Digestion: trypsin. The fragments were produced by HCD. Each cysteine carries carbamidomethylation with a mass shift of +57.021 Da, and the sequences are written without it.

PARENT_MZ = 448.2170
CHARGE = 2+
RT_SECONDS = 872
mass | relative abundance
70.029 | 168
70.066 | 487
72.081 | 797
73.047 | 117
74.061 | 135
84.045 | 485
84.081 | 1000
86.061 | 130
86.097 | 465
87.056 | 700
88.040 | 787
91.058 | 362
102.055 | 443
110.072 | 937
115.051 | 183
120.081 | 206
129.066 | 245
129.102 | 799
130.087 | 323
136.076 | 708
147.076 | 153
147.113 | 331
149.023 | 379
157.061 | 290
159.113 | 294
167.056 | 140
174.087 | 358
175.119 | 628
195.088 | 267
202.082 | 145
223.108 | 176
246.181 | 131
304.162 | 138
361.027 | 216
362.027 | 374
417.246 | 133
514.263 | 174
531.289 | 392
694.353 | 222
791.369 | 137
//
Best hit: NSYNLER
Confidence: 0.99
Modified residues: none
Monoisotopic mass: 894.4195 Da
Intensity explained: 34%
Backbone bonds with an ion: 5 of 6
Precursor neutral mass: 894.419 Da
Stretches of unproven order: N1-S2
Marked peaks:
ion	m/z
y1	175.119
y2	304.162
y3	417.246
y4	531.289
y5	694.353
b2	202.082
y4-NH3	514.263
a1	87.056
a2	174.087
immonium E-H2O	84.045
immonium L/I	86.097
immonium E	102.055
immonium Y	136.076